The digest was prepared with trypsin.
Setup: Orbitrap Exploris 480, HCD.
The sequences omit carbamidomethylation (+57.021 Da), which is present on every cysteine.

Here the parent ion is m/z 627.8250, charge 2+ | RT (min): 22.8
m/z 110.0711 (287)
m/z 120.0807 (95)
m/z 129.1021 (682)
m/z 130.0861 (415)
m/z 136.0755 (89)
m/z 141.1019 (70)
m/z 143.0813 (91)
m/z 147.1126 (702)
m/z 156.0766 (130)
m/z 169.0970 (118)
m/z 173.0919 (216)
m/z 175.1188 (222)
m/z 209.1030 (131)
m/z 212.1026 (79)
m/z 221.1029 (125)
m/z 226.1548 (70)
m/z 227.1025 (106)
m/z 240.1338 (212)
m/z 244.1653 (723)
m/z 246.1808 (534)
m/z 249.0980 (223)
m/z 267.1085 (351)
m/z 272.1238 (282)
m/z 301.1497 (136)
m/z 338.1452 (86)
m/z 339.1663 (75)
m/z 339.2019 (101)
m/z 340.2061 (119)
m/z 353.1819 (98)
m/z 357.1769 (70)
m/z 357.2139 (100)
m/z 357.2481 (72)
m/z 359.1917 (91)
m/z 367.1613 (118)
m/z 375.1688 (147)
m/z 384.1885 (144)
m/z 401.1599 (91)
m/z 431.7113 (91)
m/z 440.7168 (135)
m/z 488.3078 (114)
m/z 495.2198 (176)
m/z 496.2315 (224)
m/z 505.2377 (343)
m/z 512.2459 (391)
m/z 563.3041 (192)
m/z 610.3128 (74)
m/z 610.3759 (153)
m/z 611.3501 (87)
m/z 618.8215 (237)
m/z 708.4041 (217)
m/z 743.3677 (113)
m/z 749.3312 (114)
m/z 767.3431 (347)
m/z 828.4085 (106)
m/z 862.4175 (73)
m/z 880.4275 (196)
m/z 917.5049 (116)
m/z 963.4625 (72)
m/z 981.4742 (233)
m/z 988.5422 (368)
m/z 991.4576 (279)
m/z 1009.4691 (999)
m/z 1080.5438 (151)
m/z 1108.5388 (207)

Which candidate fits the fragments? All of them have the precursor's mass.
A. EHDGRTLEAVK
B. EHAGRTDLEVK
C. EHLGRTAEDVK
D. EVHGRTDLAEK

Select B (EHAGRTDLEVK). Totals of matched b and y ions: 8 for A, 14 for B, 8 for C and 3 for D.

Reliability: very high
Peak identities: [(147.11, "y1"), (246.18, "y2"), (488.31, "y4"), (917.50, "y8"), (988.54, "y9"), (563.30, "y10^2"), (267.11, "b2"), (338.15, "b3"), (767.34, "b7"), (880.43, "b8"), (440.72, "b8^2"), (1009.47, "b9"), (505.24, "b9^2"), (1108.54, "b10"), (129.10, "y1-18"), (130.09, "y1-17"), (357.21, "y3-18"), (249.10, "b2-18"), (749.33, "b7-18"), (375.17, "b7-18^2"), (862.42, "b8-18"), (431.71, "b8-18^2"), (991.46, "b9-18"), (496.23, "b9-18^2"), (981.47, "a9"), (1080.54, "a10"), (618.82, "parent-18^2"), (209.10, "HA internal"), (110.07, "immonium H")]